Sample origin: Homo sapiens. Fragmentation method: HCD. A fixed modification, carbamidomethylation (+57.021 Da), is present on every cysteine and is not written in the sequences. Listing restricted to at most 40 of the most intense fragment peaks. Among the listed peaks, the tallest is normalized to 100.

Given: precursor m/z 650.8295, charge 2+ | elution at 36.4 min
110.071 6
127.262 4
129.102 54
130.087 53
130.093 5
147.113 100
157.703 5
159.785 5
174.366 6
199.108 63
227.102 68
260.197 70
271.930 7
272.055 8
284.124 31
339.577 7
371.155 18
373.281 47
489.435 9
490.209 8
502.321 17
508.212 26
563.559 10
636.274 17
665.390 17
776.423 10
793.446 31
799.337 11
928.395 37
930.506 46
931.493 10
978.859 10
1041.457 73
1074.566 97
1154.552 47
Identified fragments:
y1 +K: 147.113
y2 +L: 260.197
y3 +L: 373.281
y4 +E: 502.321
y5 +Y: 665.390
y6 +Q: 793.446
y7 +H: 930.506
y9 +GS: 1074.566
b2 +PE: 227.102
b3 +G: 284.124
b4 +S: 371.155
b5 +H: 508.212
b6 +Q: 636.274
b7 +Y: 799.337
b9 +EL: 1041.457
b10 +L: 1154.552
y1-18: 129.102
y1-17: 130.087
y6-17: 776.423
b5-18: 490.209
a2: 199.108
imm(H): 110.071
Call: PEGSHQYELLK
Certainty: 0.99
Molecular formula: C58H89N15O19; Explained intensity: 88%; Measured neutral mass: 1299.644 Da